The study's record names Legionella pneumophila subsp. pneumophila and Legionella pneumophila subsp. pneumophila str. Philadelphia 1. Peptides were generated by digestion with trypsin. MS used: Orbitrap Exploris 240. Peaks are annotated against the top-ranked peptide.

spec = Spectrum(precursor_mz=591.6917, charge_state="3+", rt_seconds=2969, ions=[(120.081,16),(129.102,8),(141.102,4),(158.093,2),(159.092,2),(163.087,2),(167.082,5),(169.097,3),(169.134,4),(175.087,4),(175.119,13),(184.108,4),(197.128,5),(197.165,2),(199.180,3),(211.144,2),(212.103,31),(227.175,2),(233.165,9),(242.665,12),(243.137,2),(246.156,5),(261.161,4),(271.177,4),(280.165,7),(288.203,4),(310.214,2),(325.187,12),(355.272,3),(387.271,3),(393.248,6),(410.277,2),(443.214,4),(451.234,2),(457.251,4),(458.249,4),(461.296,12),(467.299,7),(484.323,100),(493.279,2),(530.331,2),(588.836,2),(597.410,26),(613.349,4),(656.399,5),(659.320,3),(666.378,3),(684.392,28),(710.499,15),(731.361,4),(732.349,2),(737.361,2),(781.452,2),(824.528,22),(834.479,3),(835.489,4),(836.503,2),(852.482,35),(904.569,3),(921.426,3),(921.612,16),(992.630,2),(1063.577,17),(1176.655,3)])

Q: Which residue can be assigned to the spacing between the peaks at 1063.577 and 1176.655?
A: The spacing of 113.078 matches leucine or isoleucine (L/I), whose residue mass is 113.084.

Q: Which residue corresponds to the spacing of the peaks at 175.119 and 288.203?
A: Spacing 113.084 -> leucine or isoleucine (L/I), residue mass 113.084.

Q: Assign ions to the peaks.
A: 175.119 [y(1)], 288.203 [y(2)], 387.271 [y(3)], 484.323 [y(4)], 242.665 [y(4)^2+], 597.410 [y(5)], 710.499 [y(6)], 824.528 [y(7)], 461.296 [y(8)^2+], 992.630 [y(9)], 355.272 [b(3)], 613.349 [b(5)], 684.392 [b(6)], 781.452 [b(7)], 852.482 [b(8)], 1063.577 [b(10)], 1176.655 [b(11)], 588.836 [b(11)^2+], 158.093 [y(1)-17], 271.177 [y(2)-17], 467.299 [y(4)-17], 904.569 [y(8)-17], 169.134 [b(3)-18^2+], 666.378 [b(6)-18], 834.479 [b(8)-18], 656.399 [a(6)], 141.102 [int. AP-28], 169.097 [int. AP], 184.108 [int. PN-28], 197.128 [int. PV], 199.180 [int. II-28], 211.144 [int. LP], 212.103 [int. PN], 227.175 [int. II], 310.214 [int. LPV], 325.187 [int. PNL], 443.214 [int. IEEA], 493.279 [int. PAPNL]

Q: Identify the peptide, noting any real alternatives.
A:
1) KIIEEAPAPNLLPVLR, 0.99

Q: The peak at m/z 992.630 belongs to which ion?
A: m/z 992.630 is due to y(9), that is, the last 9 residues (APNLLPVLR), charge 1+.